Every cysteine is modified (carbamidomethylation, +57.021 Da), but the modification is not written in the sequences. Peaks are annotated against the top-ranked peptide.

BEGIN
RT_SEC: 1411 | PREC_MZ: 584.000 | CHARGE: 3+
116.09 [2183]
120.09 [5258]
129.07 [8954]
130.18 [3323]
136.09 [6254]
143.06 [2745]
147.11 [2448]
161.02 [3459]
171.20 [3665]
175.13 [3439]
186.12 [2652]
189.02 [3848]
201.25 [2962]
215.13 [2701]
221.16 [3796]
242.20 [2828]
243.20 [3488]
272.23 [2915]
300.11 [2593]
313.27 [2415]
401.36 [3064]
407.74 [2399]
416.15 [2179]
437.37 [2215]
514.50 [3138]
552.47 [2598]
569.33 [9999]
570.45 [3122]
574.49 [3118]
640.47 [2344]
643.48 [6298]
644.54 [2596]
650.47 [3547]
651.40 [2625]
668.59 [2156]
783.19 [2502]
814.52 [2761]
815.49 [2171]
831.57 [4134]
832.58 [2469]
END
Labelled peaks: y1 147.11, y5 640.47, y14^2+ 783.19, b2 186.12, b5^2+ 243.20, y1-H2O 129.07
Putative peptide: GKDALGQVDILVEHKK
Match confidence: probable
Chemical formula: C77H132N22O24
Monoisotopic mass: 1748.9785 Da
Share of listed intensity explained: 16%
Bonds covered: 4 of 15
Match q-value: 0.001

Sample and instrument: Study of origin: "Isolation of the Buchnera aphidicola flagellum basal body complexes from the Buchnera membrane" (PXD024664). The specimen is from Buchnera aphidicola str. APS (Acyrthosiphon pisum). Sample conditions: strain: APS (symbiont of Acyrthosiphon pisum); material: Buchnera cells isolated from pea aphids; host: Acyrthosiphon pisum line LSR1, 4th instar. The proteins underwent trypsin digestion. MS used: Orbitrap Fusion. Fragments were measured at unit resolution, so match them within 0.5 m/z.